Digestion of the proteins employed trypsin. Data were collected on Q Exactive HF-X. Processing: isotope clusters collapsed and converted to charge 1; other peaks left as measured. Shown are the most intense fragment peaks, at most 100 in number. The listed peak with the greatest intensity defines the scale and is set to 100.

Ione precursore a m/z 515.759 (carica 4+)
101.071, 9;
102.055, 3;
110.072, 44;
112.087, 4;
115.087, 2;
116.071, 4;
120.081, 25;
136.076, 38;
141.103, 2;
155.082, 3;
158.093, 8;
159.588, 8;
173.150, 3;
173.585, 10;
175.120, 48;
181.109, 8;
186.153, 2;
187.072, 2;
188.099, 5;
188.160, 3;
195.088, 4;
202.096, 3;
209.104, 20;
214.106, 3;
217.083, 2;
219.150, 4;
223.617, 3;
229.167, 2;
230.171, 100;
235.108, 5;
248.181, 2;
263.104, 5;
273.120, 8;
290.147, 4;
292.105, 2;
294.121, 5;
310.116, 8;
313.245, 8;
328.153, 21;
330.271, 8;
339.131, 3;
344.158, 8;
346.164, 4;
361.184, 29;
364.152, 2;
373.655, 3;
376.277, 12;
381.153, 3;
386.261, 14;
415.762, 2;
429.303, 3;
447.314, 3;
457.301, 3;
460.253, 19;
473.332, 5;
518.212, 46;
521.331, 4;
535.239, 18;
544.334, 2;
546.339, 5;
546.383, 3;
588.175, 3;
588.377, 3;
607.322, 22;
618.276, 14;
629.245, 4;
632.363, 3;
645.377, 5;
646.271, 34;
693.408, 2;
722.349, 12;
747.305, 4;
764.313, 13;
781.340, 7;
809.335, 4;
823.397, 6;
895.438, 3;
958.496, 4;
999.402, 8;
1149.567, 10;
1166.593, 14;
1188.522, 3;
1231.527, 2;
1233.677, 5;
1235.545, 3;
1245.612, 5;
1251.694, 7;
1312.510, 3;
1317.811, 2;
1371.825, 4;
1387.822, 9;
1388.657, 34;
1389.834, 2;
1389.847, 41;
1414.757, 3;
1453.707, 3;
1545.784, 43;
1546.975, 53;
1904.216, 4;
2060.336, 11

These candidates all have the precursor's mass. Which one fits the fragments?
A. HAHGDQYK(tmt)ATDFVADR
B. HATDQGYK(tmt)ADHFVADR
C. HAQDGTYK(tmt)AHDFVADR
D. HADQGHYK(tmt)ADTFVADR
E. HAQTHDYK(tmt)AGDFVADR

HAHGDQYK(tmt)ATDFVADR, choice A.

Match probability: 99%
Peak identities: 175.12 = y1; 290.15 = y2; 361.18 = y3; 460.25 = y4; 607.32 = y5; 722.35 = y6; 823.40 = y7; 1251.69 = y9; 1414.76 = y10; 209.10 = b2; 346.16 = b3; 173.59 = b3^2; 202.10 = b4^2; 518.21 = b5; 646.27 = b6; 809.34 = b7; 1166.59 = b8; 1453.71 = b11; 158.09 = y1-17; 273.12 = y2-17; 344.16 = y3-17; 1233.68 = y9-18; 328.15 = b3-18; 629.25 = b6-17; 1149.57 = b8-17; 181.11 = a2; 618.28 = a6; 781.34 = a7; 187.07 = int. AD; 195.09 = int. HG; 217.08 = int. TD; 235.11 = int. DF-28; 263.10 = int. DF; 310.12 = int. HGD; 364.15 = int. TDF; 381.15 = int. AHGD; 429.30 = int. K(tmt)A; 521.33 = int. YK(tmt); 645.38 = int. K(tmt)ATD; 101.07 = Q immonium; 110.07 = H immonium; 112.09 = R-17 immonium; 120.08 = F immonium; 136.08 = Y immonium; 230.17 = tag ion